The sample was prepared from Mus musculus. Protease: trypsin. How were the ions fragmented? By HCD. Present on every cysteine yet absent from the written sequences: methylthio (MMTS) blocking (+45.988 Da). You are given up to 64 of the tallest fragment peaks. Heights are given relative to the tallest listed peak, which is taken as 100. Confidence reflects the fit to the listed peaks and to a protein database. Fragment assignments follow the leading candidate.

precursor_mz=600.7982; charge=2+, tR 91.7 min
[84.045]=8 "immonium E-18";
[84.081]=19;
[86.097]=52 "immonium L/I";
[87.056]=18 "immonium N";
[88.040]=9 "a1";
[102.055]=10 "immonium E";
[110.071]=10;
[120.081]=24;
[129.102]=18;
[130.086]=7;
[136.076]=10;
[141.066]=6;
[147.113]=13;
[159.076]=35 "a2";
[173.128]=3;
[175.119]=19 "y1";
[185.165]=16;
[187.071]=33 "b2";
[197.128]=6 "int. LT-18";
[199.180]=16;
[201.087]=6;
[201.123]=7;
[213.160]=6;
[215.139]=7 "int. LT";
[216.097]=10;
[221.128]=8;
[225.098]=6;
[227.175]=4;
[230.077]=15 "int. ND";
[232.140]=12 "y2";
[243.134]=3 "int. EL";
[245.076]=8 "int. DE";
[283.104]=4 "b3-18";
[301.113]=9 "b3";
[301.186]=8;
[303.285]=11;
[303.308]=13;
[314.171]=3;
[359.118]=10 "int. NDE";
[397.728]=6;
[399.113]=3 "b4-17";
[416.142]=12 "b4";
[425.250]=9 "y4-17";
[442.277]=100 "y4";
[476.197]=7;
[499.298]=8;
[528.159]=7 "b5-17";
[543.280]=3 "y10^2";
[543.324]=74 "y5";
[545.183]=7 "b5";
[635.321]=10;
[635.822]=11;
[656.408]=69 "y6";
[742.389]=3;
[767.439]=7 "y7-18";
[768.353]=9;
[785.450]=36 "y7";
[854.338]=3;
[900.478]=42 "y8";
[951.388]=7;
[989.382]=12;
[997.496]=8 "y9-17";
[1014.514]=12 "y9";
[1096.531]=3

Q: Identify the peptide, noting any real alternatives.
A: DANDELTPLGR (99%)

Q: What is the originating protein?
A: ATP-dependent RNA helicase A (Dhx9, O70133), residues 845 to 855.

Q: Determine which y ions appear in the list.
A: y1, y2, y4, y5, y6, y7, y8, y9 and y10.